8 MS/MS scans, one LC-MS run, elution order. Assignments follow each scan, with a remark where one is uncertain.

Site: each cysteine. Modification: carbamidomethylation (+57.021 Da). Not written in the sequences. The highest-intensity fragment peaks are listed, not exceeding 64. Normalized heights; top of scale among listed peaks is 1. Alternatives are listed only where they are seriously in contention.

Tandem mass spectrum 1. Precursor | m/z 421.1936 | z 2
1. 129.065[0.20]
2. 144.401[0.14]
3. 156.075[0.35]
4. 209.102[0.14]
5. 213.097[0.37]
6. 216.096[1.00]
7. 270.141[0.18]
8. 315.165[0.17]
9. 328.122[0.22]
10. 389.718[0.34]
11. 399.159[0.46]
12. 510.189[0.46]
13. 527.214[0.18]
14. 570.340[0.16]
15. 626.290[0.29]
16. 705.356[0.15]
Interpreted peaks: [(156.075, "y1 +H"), (213.097, "y2 +G"), (328.122, "y3 +D"), (399.159, "y4 +A"), (527.214, "y5 +Q"), (626.290, "y6 +V"), (216.096, "b2 +TN"), (315.165, "b3 +V"), (510.189, "y5-NH3")]
Ranked matches:
#1 TNVQADGH, 99%
Peptide ends: one end was not made by the enzyme
Residues whose order the peaks leave open: T1-N2

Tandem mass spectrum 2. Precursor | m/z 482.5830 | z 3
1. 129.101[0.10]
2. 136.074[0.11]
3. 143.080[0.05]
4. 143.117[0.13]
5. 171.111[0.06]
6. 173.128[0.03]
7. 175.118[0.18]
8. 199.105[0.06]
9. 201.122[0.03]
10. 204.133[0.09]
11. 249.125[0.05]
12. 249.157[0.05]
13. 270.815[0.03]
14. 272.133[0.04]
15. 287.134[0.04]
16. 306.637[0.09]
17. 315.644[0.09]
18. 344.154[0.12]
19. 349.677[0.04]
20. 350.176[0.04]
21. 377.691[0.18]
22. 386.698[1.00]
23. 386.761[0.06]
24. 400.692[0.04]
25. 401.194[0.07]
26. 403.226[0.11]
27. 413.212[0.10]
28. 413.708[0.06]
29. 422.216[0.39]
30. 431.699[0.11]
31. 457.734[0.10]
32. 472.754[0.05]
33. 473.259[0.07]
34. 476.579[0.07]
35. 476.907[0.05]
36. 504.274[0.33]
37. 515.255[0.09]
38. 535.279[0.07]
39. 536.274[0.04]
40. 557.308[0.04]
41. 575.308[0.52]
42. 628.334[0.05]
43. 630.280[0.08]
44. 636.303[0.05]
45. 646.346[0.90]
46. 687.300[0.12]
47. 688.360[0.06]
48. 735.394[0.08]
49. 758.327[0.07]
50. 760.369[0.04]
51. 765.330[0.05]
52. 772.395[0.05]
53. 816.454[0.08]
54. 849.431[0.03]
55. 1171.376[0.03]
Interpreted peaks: [(175.118, "y1 +R"), (403.226, "y3 +VE"), (504.274, "y4 +T"), (575.308, "y5 +A"), (646.346, "y6 +A"), (816.454, "y8 +GI"), (272.133, "b2 +RN[+0.9840]"), (515.255, "b4 +DK"), (630.280, "b5 +D"), (315.644, "b5²⁺"), (687.300, "b6 +G"), (344.154, "b6²⁺"), (400.692, "b7²⁺ +I"), (636.303, "b12²⁺"), (287.134, "y2-NH3"), (628.334, "y6-H2O"), (457.734, "y9-NH3²⁺"), (249.125, "b4-H2O²⁺"), (306.637, "b5-H2O²⁺"), (476.579, "p-H2O³⁺"), (476.907, "p-NH3³⁺"), (143.080, "internal AA"), (143.117, "internal GI-CO"), (171.111, "internal GI"), (173.128, "internal TV-CO"), (201.122, "internal TV")]
Ranked matches:
#1 RN[+0.9840]DKDGIAATVER, 99%
Residues whose order the peaks leave open: R1-N2, D3-K4, V11-E12

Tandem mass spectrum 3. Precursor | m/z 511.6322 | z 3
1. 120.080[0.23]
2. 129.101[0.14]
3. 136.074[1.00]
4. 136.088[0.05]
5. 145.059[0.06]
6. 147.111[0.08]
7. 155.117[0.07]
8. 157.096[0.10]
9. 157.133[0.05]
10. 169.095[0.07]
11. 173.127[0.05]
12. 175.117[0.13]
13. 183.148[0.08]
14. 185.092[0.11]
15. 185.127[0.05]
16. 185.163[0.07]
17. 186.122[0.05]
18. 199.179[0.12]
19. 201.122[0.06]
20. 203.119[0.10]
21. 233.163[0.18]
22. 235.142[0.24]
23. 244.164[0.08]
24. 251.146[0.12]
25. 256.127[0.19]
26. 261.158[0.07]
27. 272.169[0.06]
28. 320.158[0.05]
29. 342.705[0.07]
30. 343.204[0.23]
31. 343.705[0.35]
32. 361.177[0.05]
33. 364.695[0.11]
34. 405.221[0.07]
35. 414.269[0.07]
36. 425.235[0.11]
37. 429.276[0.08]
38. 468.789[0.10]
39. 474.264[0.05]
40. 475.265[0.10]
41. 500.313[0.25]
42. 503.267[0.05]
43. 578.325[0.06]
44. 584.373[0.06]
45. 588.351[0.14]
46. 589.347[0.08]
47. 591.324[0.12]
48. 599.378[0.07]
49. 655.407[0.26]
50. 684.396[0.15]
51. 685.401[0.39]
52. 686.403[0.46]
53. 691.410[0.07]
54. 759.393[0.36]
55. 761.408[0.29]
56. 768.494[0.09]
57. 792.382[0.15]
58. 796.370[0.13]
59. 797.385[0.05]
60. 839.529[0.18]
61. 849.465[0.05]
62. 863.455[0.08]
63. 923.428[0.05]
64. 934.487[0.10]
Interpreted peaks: [(147.111, "y1 +K"), (244.164, "y2 +P"), (429.276, "y4 +GK"), (500.313, "y5 +A"), (599.378, "y6 +V"), (251.146, "b2 +LH"), (578.325, "b5 +LVD"), (691.410, "b6 +L"), (863.455, "b8 +N[+0.9840]G"), (934.487, "b9 +A"), (129.101, "y1-H2O")]
Ranked matches:
#1 LHLVDLN[+0.9840]GAVAGKPK, 85%
#2 something unlisted, 15%
Residues whose order the peaks leave open: L1-H2, L3-D5, N7-G8, G12-K13

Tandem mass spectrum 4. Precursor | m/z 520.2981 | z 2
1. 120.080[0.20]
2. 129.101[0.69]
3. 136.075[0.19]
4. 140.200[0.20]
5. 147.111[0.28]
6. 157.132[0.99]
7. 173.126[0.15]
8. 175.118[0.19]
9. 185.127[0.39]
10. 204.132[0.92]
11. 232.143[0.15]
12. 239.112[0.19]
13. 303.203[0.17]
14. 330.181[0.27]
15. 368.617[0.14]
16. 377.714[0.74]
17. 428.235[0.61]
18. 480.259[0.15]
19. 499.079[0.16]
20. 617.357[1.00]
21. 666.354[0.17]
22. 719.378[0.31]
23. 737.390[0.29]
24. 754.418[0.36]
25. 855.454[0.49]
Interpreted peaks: [(147.111, "y1 +K"), (204.132, "y2 +G"), (303.203, "y3 +V"), (617.357, "y7"), (754.418, "y8 +H"), (377.714, "y8²⁺"), (855.454, "y9 +T"), (428.235, "y9²⁺"), (185.127, "b2 +AI"), (480.259, "b5 +THG"), (666.354, "b7 +VS"), (737.390, "b8 +A"), (129.101, "y1-H2O"), (719.378, "b8-H2O"), (157.132, "a2"), (239.112, "internal TH")]
Ranked matches:
#1 AITHGVSAVGK, 99%
Peptide ends: one end was not made by the enzyme
Residues whose order the peaks leave open: A1-I2, V6-S7

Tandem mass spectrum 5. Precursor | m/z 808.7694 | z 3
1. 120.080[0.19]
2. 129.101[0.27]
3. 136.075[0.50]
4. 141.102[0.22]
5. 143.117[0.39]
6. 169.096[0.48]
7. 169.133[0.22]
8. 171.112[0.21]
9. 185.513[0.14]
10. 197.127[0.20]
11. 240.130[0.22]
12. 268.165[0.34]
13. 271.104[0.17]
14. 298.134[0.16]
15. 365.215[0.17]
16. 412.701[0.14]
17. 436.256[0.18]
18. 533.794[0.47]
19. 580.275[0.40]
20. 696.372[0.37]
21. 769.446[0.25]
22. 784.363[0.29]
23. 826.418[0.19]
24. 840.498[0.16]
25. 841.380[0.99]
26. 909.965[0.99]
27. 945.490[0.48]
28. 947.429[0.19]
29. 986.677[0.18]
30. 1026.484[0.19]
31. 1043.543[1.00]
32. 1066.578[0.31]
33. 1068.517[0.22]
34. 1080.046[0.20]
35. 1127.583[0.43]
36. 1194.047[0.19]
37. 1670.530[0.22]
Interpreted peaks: [(769.446, "y7"), (840.498, "y8 +A"), (1066.578, "y10 +PE"), (533.794, "y10²⁺"), (909.965, "y18²⁺"), (945.490, "y19²⁺ +A"), (1043.543, "y21²⁺ +PV"), (1127.583, "y23²⁺ +PA"), (171.112, "b2 +VA"), (268.165, "b3 +P"), (436.256, "b5 +AP"), (143.117, "a2"), (141.102, "internal AP-CO"), (169.096, "internal AP"), (169.133, "internal PV-CO"), (197.127, "internal PV"), (240.130, "internal APA"), (365.215, "internal PAPV")]
Ranked matches:
#1 VAPAPVAPAPAPEPAPEAPVAEVVR and a sodium ion in place of a proton (+21.982 Da), position not fixed by the fragments, 40%
#2 something unlisted, 60%

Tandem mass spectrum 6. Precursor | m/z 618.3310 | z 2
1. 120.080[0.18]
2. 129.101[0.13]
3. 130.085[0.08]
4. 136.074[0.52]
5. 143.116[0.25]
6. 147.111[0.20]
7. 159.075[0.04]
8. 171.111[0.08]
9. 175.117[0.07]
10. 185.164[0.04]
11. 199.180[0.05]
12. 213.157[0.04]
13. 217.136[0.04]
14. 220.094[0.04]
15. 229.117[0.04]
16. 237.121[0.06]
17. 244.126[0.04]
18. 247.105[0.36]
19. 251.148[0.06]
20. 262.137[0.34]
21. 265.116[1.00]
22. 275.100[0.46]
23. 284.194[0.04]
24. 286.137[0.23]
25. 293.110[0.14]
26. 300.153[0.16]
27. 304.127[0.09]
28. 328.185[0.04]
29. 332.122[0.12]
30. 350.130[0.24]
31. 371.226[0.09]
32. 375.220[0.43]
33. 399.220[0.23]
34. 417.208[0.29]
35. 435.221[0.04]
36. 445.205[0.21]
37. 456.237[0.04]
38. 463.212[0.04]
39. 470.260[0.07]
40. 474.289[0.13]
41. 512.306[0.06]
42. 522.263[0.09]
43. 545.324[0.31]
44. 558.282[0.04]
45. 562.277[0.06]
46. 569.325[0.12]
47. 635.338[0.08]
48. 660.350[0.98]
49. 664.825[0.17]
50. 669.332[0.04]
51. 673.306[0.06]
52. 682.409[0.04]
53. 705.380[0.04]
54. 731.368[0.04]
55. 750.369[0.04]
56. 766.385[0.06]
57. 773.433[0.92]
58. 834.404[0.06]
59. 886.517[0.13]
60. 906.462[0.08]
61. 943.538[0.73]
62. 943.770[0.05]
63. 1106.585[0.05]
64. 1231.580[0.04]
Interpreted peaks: no assignments
Ranked matches: no reliable match

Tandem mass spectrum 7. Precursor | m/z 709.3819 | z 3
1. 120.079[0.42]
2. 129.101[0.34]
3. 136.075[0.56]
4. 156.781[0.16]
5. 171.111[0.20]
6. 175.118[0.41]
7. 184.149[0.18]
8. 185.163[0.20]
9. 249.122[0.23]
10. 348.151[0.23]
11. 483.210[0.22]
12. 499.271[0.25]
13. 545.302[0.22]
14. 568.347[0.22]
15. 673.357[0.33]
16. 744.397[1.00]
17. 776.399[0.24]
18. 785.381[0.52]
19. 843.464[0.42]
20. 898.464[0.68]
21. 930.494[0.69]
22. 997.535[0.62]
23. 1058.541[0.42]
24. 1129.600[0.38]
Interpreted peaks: [(175.118, "y1 +R"), (545.302, "y4 +QLE"), (673.357, "y5 +Q"), (744.397, "y6 +A"), (843.464, "y7 +V"), (930.494, "y8 +S"), (1129.600, "y10 +AQ"), (785.381, "b7"), (898.464, "b8 +L"), (997.535, "b9 +V"), (499.271, "b9²⁺"), (171.111, "internal VA")]
Ranked matches:
#1 KPELD[+14.0157]GMLVAQSVAQQLER, 55%
#2 KPE[+14.0157]LDGMLVAQSVAQQLER, 30%
#3 something unlisted, 15%

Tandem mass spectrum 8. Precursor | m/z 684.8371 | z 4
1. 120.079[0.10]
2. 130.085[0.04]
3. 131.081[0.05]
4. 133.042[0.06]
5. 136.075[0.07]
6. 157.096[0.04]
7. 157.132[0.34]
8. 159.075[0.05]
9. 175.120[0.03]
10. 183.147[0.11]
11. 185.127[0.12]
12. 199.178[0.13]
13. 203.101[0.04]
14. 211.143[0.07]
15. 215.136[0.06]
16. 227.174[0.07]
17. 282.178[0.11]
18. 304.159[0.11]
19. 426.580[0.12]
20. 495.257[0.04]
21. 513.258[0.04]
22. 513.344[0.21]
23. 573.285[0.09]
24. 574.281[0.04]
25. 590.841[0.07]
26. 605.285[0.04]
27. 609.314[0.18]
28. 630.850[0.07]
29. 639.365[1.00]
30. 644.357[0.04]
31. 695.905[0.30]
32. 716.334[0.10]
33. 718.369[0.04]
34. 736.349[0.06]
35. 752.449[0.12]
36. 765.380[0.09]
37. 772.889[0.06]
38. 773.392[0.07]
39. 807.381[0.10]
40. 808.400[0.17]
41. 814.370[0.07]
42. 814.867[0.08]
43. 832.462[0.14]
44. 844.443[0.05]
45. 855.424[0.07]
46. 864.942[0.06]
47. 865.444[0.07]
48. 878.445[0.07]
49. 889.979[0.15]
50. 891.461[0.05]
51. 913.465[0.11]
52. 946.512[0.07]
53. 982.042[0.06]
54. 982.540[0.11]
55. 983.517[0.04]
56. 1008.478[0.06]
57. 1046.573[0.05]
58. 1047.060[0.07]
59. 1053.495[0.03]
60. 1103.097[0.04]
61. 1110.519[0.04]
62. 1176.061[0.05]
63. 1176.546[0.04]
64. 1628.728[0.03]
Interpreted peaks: [(175.120, "y1 +R"), (573.285, "y5"), (736.349, "y6 +Y"), (807.381, "y7 +A"), (814.370, "y14²⁺"), (1053.495, "y18²⁺"), (185.127, "b2 +AI"), (157.132, "a2"), (120.079, "imm(F)"), (136.075, "imm(Y)"), (814.867, "y14²⁺+i")]
Ranked matches:
#1 AITTMLDLLHPMYQETAAYGHFGR, 90%
Peptide ends: one end was not made by the enzyme
Residues whose order the peaks leave open: A1-I2, T3-L6, D7-H10, P11-A17, G20-G23

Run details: Digestion of the proteins employed trypsin. Peptides were fragmented with HCD and the spectra were recorded on Orbitrap Exploris 480.